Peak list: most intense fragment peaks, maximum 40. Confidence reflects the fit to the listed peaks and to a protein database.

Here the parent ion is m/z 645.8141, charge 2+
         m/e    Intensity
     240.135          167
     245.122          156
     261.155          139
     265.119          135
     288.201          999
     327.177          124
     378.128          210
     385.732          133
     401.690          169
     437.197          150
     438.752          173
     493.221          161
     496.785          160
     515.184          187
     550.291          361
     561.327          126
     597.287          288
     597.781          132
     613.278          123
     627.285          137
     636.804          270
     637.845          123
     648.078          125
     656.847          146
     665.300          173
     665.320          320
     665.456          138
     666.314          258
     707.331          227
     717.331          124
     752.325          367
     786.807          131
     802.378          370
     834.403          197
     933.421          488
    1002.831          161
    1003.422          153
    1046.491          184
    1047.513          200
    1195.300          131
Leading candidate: PFLMHDFDLR
Est. probability: 0.99
Elemental formula: C60H87N15O15S | Precursor mass error: -7.0 ppm | Explained intensity: 51% | Cleavages seen: 7 of 9 | Measured neutral mass: 1289.614 Da | Peptide ends: one end was not made by the enzyme
Fragment matches: 245.12 b2 | 288.20 y2 | 378.13 int DFD | 401.69 y6²⁺ | 493.22 b8-H2O²⁺ | 515.18 int HDFD | 550.29 y4 | 597.29 y9²⁺ | 636.80 p-H2O²⁺ | 665.32 y5 | 802.38 y6 | 933.42 y7 | 1003.42 b8 | 1046.49 y8

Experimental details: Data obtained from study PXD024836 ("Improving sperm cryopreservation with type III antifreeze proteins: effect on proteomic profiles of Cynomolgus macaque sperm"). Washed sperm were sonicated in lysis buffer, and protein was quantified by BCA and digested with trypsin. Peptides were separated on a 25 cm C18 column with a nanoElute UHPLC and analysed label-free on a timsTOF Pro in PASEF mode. Recorded for this sample: organism: Macaca fascicularis; material: sperm. Cleaved with trypsin. The measurements were made on timsTOF Pro.